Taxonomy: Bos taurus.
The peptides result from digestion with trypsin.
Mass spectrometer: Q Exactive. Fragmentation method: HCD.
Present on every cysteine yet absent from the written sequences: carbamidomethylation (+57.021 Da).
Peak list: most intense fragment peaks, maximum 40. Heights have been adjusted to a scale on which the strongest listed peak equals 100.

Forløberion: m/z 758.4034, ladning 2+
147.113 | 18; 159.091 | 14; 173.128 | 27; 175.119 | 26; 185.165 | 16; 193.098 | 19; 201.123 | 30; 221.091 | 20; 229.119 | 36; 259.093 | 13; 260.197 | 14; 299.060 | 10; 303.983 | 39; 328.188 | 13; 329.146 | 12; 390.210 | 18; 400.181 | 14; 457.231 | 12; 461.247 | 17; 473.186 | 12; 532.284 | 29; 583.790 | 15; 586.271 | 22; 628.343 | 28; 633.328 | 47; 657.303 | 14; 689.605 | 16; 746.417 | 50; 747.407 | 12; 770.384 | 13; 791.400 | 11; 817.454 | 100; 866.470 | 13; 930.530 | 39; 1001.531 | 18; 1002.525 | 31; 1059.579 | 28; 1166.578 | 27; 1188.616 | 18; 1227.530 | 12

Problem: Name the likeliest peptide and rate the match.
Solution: LDVEEIALTAASQR (0.99)

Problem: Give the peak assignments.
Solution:
y1 175.119
y3 390.210
y4 461.247
y5 532.284
y6 633.328
y7 746.417
y8 817.454
y9 930.530
y10 1059.579
y11 1188.616
b2 229.119
b3 328.188
b4 457.231
b5 586.271
a2 201.123
EE internal 259.093
DVEE internal 473.186

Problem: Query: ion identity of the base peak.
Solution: m/z 817.454 is due to y8, that is, the last 8 residues (ALTAASQR), charge 1+.

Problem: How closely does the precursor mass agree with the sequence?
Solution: Calculation gives m/z 758.4043, hence an error of -1.2 ppm.